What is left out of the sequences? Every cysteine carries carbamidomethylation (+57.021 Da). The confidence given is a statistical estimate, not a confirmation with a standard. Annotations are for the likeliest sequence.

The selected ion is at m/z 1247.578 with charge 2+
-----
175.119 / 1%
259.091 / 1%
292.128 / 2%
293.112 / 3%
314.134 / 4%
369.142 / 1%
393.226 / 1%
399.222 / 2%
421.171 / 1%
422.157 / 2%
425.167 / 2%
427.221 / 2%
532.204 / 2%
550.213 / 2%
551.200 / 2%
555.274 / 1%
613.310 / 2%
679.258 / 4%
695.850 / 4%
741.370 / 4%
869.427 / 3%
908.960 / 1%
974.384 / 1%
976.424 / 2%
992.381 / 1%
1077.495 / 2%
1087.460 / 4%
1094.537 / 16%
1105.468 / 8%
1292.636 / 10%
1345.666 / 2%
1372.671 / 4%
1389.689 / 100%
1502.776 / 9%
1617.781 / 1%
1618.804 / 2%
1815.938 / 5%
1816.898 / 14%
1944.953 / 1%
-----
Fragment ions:
175.12 → y1 +R
393.23 → y3 +FA
613.31 → y5 +GY
741.37 → y7 +GA
869.43 → y9 +GA
1094.54 → y11 +PQ
1292.64 → y13 +PT
1389.69 → y14 +P
1502.78 → y15 +L
1944.95 → y19
292.13 → b3 +GAY
421.17 → b4 +E
550.21 → b5 +E
679.26 → b6 +E
992.38 → b9 +PTD
1105.47 → b10 +L
1372.67 → y14-NH3
532.20 → b5-H2O
974.38 → b9-H2O
1087.46 → b10-H2O
259.09 → internal EE
293.11 → internal YE
314.13 → internal PTD
422.16 → internal YEE
427.22 → internal PTDL
551.20 → internal YEEE
Candidates:
  GAYEEEPTDLPPTPQGAGAGYFAR, probability 99%
Modified residues: none
Elemental formula: C111H160N28O38
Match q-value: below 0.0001
From protein: Trehalose-6-phosphate phosphatase (SMACR_07606, A0A8S9A197)
Organism: Sordaria macrospora

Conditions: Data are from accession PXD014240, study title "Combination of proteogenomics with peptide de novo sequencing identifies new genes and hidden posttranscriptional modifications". The material is from Sordaria macrospora. Sample details: strain: R19027 (wild type); genotype: wild type; genome: PRJNA391581; material: mycelium; time: 7 days; medium: BMM liquid medium; method: trypsin digestion, pH 8. Digested with trypsin.